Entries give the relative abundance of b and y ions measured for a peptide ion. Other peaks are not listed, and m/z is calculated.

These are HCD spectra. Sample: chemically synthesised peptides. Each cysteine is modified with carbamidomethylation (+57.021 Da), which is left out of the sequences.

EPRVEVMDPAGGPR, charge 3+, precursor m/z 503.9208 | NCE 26
175.119  20 <y1>
277.656  999 <y6(2+)>
329.193  47 <y3>
335.169  108 <y7(2+)>
386.215  439 <y4>
457.252  316 <y5>
478.729  24 <b8(2+)>
482.272  13 <b4>
527.255  11 <b9(2+)>
554.305  963 <y6>
611.315  91 <b5>
669.331  256 <y7>
710.383  283 <b6>
800.372  57 <y8>
841.424  107 <b7>
956.451  355 <b8>

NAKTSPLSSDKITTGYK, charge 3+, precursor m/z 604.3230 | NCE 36
147.113  560 <y1>
186.087  254 <b2>
300.161  240 <b6(2+)>
310.176  279 <y2>
314.182  81 <b3>
367.198  377 <y3>
405.740  130 <y7(2+)>
415.230  163 <b4>
463.253  46 <y8(2+)>
468.245  436 <y4>
502.262  588 <b5>
506.769  81 <y9(2+)>
550.285  255 <y10(2+)>
569.293  901 <y5>
599.315  78 <b6>
606.827  135 <y11(2+)>
655.354  999 <y12(2+)>
682.377  683 <y6>
698.870  444 <y13(2+)>
712.399  139 <b7>
749.393  293 <y14(2+)>
751.396  26 <b15(2+)>
799.431  47 <b8>
810.472  319 <y7>
813.441  281 <y15(2+)>
848.959  48 <y16(2+)>
886.463  35 <b9>
925.499  285 <y8>
1001.490  90 <b10>
1012.531  408 <y9>
1099.563  785 <y10>
1129.585  29 <b11>
1212.647  170 <y11>
1309.700  213 <y12>
1396.732  43 <y13>
1497.780  32 <y14>

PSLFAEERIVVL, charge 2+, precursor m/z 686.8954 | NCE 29
132.102  71 <y1>
185.092  550 <b2>
231.170  343 <y2>
298.176  517 <b3>
330.239  24 <y3>
443.323  4 <y4>
445.245  174 <b4>
465.738  401 <b8(2+)>
516.282  82 <b5>
522.280  961 <b9(2+)>
538.311  5 <y9(2+)>
571.814  999 <b10(2+)>
594.853  8 <y10(2+)>
599.424  80 <y5>
621.348  437 <b11(2+)>
645.324  45 <b6>
728.466  183 <y6>
774.367  16 <b7>
857.509  280 <y7>
928.546  604 <y8>
930.468  64 <b8>
1043.552  147 <b9>
1075.615  587 <y9>
1142.620  302 <b10>
1188.699  269 <y10>
1241.689  52 <b11>
1275.731  286 <y11>

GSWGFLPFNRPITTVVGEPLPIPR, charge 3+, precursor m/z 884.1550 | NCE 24
175.119  7 <y1>
272.172  60 <y2>
331.140  16 <b3>
346.726  33 <y6(2+)>
388.162  44 <b4>
482.309  56 <y4>
489.293  13 <y9(2+)>
535.230  71 <b5>
581.793  5 <b10(2+)>
595.393  8 <y5>
648.314  142 <b6>
686.862  9 <b12(2+)>
692.445  302 <y6>
737.385  17 <b13(2+)>
744.943  7 <y14(2+)>
787.909  40 <b14(2+)>
821.488  62 <y7>
822.993  7 <y15(2+)>
837.444  74 <b15(2+)>
878.509  355 <y8>
880.015  12 <y16(2+)>
886.978  46 <b16(2+)>
892.435  5 <b8>
915.489  21 <b17(2+)>
953.549  14 <y17(2+)>
977.578  244 <y9>
980.010  47 <b18(2+)>
1002.075  999 <y18(2+)>
1006.478  4 <b9>
1058.618  218 <y19(2+)>
1076.646  31 <y10>
1085.078  10 <b20(2+)>
1132.152  72 <y20(2+)>
1133.605  21 <b21(2+)>
1160.662  134 <y21(2+)>
1162.579  15 <b10>
1177.694  16 <y11>
1190.147  6 <b22(2+)>
1238.673  4 <b23(2+)>
1253.702  6 <y22(2+)>
1278.742  15 <y12>
1372.716  14 <b12>
1473.764  8 <b13>
1488.878  7 <y14>
1574.811  5 <b14>
1673.880  8 <b15>
1959.012  7 <b18>

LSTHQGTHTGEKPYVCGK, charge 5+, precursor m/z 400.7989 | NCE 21
147.113  119 <y1>
201.123  157 <b2>
220.119  157 <b4(2+)>
362.178  537 <y6(2+)>
364.165  114 <y3>
380.190  137 <y10(3+)>
425.877  193 <y11(3+)>
463.233  201 <y4>
478.566  343 <y13(3+)>
519.258  419 <y9(2+)>
521.252  250 <y14(3+)>
566.939  999 <y15(3+)>
569.782  500 <y10(2+)>
626.297  104 <y5>
723.349  226 <y6>

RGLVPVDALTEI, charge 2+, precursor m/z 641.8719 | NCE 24
132.102  108 <y1>
261.145  280 <y2>
311.705  14 <b6(2+)>
327.214  21 <b3>
362.192  378 <y3>
369.219  82 <b7(2+)>
404.737  555 <b8(2+)>
426.282  731 <b4>
461.279  455 <b9(2+)>
475.276  51 <y4>
511.803  662 <b10(2+)>
523.335  9 <b5>
546.313  15 <y5>
576.325  75 <b11(2+)>
622.404  161 <b6>
661.340  13 <y6>
737.430  299 <b7>
808.468  789 <b8>
857.461  169 <y8>
921.552  999 <b9>
956.530  5 <y9>
1022.599  659 <b10>
1151.642  245 <b11>

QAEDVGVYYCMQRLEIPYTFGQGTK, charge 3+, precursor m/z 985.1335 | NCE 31
147.113  119 <y1>
200.103  228 <b2>
248.160  96 <y2>
305.182  254 <y3>
329.146  150 <b3>
433.241  47 <y4>
444.173  204 <b4>
490.262  332 <y5>
499.751  52 <y9(2+)>
600.262  60 <b6>
637.330  217 <y6>
738.378  246 <y7>
755.407  49 <y13(2+)>
819.436  74 <y14(2+)>
884.956  63 <y15(2+)>
901.441  59 <y8>
964.971  144 <y16(2+)>
998.494  999 <y9>
1046.503  224 <y17(2+)>
1111.578  152 <y10>
1128.035  677 <y18(2+)>
1177.569  147 <y19(2+)>
1206.080  689 <y20(2+)>
1240.621  92 <y11>
1255.614  183 <y21(2+)>
1313.127  92 <y22(2+)>
1377.649  176 <y23(2+)>

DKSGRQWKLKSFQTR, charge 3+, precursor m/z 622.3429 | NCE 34
175.119  794 <y1>
244.129  238 <b2>
383.714  75 <y6(2+)>
404.225  67 <y3>
440.256  57 <y7(2+)>
493.762  164 <b8(2+)>
544.284  93 <b5>
550.304  264 <b9(2+)>
551.294  193 <y4>
638.326  999 <y5>
672.342  68 <b6>
766.421  570 <y6>
767.934  113 <y12(2+)>
811.450  562 <y13(2+)>
858.422  112 <b7>
879.505  399 <y7>
986.517  168 <b8>

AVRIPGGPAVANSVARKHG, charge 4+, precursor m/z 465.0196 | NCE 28
171.113  170 <b2>
213.098  150 <y2>
297.690  30 <b6(2+)>
326.200  159 <b7(2+)>
327.214  104 <b3>
374.727  155 <b8(2+)>
402.895  674 <y12(3+)>
410.245  72 <b9(2+)>
421.902  59 <y13(3+)>
434.741  176 <y8(2+)>
440.298  144 <b4>
470.260  508 <y9(2+)>
519.794  568 <y10(2+)>
552.320  36 <b12(2+)>
555.312  698 <y11(2+)>
562.989  210 <y17(3+)>
568.331  130 <y5>
594.372  213 <b6>
603.839  278 <y12(2+)>
632.349  84 <y13(2+)>
645.370  42 <b14(2+)>
651.394  999 <b7>
660.860  173 <y14(2+)>
667.400  49 <y6>
709.387  37 <y15(2+)>
754.432  78 <y7>
819.484  102 <b9>
868.475  64 <y8>
939.512  88 <y9>

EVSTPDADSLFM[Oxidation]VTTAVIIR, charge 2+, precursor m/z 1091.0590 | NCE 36
175.119  726 <y1>
229.118  470 <b2>
288.203  305 <y2>
316.150  192 <b3>
401.287  461 <y3>
500.355  304 <y4>
571.393  343 <y5>
672.440  448 <y6>
773.488  999 <y7>
872.556  728 <y8>
1019.592  225 <y9>
1166.660  356 <y10>
1279.744  49 <y11>
1366.776  141 <y12>
1481.803  114 <y13>
1764.920  149 <y16>